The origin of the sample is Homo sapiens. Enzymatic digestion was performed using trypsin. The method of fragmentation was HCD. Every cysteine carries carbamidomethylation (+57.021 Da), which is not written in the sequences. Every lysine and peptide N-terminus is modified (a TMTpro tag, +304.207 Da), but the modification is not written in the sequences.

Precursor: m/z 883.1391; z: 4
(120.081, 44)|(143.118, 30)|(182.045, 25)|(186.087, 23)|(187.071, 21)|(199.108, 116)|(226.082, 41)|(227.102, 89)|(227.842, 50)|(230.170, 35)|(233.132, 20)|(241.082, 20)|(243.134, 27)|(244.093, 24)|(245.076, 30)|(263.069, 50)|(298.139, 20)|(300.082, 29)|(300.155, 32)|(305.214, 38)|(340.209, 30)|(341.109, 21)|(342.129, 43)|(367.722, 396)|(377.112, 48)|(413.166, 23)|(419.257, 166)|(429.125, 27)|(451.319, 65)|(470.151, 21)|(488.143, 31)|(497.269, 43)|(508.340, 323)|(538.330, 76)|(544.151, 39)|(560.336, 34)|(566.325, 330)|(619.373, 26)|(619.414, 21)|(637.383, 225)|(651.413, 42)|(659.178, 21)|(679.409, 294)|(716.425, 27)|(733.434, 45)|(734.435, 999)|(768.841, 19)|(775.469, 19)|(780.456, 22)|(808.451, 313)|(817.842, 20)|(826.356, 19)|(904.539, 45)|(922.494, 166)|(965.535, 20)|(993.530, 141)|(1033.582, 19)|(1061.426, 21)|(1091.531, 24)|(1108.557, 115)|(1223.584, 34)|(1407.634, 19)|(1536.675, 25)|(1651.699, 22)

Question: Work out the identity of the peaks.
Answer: 451.319 = y1, 508.340 = y2, 637.383 = y3, 734.435 = y4, 367.722 = y4^2+, 904.539 = y6, 1033.582 = y7, 419.257 = b1, 566.325 = b2, 679.409 = b3, 808.451 = b4, 922.494 = b5, 993.530 = b6, 1108.557 = b7, 1223.584 = b8, 619.373 = y3-H2O, 716.425 = y4-H2O, 1091.531 = b7-NH3, 1407.634 = b10-H3PO4, 1536.675 = b11-H3PO4, 1651.699 = b12-H3PO4, 538.330 = a2, 651.413 = a3, 780.456 = a4, 965.535 = a6, 186.087 = internal NA, 187.071 = internal AD, 199.108 = internal PE-CO, 226.082 = internal EN-H2O, 227.102 = internal PE, 243.134 = internal LE, 244.093 = internal EN, 245.076 = internal DE, 263.069 = internal DM(ox), 300.155 = internal IEG, 377.112 = internal NDM(ox), 120.081 = Imm-F, 305.214 = cleaved tag

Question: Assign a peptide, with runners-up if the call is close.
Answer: NFLENADDS(ph)DEDEENDM(ox)IEGIPEGK
Confidence: firm, 99%
Alternative assignments: none

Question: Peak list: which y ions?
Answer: y1, y2, y3, y4, y6 and y7.

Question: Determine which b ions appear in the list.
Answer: b1, b2, b3, b4, b5, b6, b7 and b8.

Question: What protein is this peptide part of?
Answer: Striatin-3 (STRN3, Q13033), residues 249 to 273.